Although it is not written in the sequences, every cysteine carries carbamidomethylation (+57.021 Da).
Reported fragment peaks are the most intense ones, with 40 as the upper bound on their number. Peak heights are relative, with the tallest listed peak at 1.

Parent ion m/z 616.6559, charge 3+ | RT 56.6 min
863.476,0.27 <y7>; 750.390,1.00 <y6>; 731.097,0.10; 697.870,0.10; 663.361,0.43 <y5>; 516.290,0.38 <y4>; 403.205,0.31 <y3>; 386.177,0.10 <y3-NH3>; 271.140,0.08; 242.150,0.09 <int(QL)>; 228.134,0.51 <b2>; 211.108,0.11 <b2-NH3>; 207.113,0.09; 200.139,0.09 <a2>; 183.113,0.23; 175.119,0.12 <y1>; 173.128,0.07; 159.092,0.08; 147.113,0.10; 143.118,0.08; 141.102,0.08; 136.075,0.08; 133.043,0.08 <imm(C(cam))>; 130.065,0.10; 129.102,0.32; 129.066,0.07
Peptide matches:
1. LNLNK[GG]CQLSFINNR - 99%
Modified residues: a diglycine remnant of ubiquitin on K5 | Chemical formula: C78H130N26O24S | Error: -0.7 ppm | Cleavages seen: 7 of 13 | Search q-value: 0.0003 | From protein: Toll-like receptor 13 (Tlr13, Q6R5N8) | Protein's organism: Mus musculus

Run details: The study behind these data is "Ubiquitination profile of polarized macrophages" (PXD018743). The sample material stems from Mus musculus. Sample details: material: macrophages; treatment: interleukin-4; extract: K-ε-GG ubiquitin remnant peptide enrichment. Enzyme used for proteolysis: trypsin. Acquisition details: instrument Q Exactive, fragmentation HCD.